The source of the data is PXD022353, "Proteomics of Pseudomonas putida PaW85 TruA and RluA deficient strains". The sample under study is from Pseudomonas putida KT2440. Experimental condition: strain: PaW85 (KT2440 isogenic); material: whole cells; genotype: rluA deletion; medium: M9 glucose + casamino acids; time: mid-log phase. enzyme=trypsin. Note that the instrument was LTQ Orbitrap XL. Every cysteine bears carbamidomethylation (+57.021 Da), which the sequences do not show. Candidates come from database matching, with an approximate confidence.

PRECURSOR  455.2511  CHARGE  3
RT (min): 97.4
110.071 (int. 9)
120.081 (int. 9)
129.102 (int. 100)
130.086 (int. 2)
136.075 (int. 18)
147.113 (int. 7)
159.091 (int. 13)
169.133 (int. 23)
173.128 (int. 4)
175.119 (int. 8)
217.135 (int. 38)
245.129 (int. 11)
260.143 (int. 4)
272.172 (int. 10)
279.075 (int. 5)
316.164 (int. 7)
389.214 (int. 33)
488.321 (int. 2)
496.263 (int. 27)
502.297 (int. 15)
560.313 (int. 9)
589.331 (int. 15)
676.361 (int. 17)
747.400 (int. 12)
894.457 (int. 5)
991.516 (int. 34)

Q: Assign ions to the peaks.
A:
147.113 y1+
389.214 y4+
502.297 y5+
589.331 y6+
676.361 y7+
747.400 y8+
894.457 y9+
991.516 y10+
496.263 y10++
560.313 y11++
245.129 b2+
129.102 y1-H2O+
130.086 y1-NH3+
217.135 a2+
260.143 int(MK)
316.164 int(PFA)
120.081 Imm-F

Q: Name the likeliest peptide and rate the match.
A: {"IMKPFASSLGNAK": 0.99}

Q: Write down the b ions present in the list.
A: b2.